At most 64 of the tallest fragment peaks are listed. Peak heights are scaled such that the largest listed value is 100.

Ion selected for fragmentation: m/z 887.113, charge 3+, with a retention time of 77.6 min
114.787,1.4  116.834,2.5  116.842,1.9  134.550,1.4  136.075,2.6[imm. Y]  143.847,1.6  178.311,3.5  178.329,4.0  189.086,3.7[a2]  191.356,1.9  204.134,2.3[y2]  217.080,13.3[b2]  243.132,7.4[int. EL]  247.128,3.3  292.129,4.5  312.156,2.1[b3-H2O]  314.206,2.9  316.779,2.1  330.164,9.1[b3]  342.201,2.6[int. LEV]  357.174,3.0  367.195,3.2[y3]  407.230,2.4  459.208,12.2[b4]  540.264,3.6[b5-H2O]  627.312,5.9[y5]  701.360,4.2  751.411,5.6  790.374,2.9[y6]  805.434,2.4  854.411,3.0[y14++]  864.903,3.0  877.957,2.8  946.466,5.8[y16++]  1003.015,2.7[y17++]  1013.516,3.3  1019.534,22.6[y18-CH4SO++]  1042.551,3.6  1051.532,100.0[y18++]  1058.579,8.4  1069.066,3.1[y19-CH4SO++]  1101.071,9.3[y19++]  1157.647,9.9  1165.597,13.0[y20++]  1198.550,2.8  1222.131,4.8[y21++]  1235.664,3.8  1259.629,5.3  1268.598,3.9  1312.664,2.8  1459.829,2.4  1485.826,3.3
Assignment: SELEVPIAIRPTSETVM[+15.9949]YPYYGK, probability 99%
PTMs: oxidation on M17; Elemental formula: C121H187N27O38S; Bonds covered: 11 of 22; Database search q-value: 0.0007; Precursor neutral mass: 2658.317 Da

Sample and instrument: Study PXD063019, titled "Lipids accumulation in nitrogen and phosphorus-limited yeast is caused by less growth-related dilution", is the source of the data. Species in the dataset: Yarrowia lipolytica and Rhodotorula toruloides. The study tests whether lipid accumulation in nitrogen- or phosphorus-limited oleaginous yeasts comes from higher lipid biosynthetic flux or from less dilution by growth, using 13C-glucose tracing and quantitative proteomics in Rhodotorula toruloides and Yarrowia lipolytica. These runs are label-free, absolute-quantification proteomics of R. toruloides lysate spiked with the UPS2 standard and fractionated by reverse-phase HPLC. Recorded for this sample: strain: IFO0880; material: cells; method: label-free data-dependent acquisition, Orbitrap Fusion Lumos. Proteins were digested with trypsin. These are HCD spectra.